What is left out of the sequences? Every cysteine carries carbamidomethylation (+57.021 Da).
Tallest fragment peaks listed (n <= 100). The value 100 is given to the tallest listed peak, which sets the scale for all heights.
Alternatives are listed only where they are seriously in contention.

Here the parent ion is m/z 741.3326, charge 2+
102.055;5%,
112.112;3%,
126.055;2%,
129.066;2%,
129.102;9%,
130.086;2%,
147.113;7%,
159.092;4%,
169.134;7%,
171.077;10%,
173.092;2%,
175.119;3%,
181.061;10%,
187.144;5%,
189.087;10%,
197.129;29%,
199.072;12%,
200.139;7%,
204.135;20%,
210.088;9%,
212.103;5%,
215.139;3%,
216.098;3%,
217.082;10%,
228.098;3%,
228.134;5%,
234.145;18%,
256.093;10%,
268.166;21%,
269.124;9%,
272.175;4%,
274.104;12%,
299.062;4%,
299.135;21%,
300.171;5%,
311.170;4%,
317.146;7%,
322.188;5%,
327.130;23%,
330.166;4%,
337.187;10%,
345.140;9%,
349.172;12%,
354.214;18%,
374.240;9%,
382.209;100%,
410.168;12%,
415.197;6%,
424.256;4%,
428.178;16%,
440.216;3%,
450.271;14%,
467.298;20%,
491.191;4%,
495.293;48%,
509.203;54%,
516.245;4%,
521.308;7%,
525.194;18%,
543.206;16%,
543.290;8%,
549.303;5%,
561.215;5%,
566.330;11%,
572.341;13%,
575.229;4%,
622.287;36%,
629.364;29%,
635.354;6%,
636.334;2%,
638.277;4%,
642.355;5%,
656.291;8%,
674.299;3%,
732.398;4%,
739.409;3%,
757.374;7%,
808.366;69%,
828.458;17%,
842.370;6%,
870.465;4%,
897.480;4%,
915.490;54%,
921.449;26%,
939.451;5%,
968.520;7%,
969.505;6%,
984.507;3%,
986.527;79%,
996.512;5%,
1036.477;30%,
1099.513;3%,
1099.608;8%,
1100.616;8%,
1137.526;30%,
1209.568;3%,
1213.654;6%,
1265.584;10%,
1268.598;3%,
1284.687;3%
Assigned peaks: y6 at 808.366, y4 at 509.203, y5 at 622.287, y9 at 1137.526, y8 at 1036.477, y7 at 921.449, b4-H2O at 327.130, y2 at 234.145, b5-H2O at 428.178, b6-H2O at 543.206, y3 at 349.172, b2-H2O at 199.072, b3 at 274.104, b3-H2O at 256.093, b2 at 217.082, a2 at 189.087, y11 at 1265.584, b4 at 345.140, y1-H2O at 129.102, b7-H2O at 656.291, y1 at 147.113, a4 at 317.146, b8-H2O at 842.370, internal-DIW at 415.197, b6 at 561.215, a1 at 102.055, y4-H2O at 491.191, internal-WICD at 575.229, internal-TDIW at 516.245, internal-TDI at 330.166, immonium W at 159.092, internal-SGA at 216.098, b7 at 674.299, y1-NH3 at 130.086
Likeliest peptide: ESGATDIWICDSK (0.99)
PTMs: only the fixed ones
Molecular formula: C62H96N16O24S
Precursor mass error: +0.2 ppm
Explained intensity: 38%
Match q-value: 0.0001
Protein's organism: Synechocystis sp.

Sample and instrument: The specimen is from Synechocystis sp. PCC 6803 substr. GT-I. Sample details: strain: PCC 6803 substrain GT-I; material: cells; medium: BG-11; setting: turbidostat photobioreactor, artificial day-night light regime, 7% CO2. Cleavage enzyme: trypsin. Instrument used: Q Exactive HF. Fragmentation used: HCD.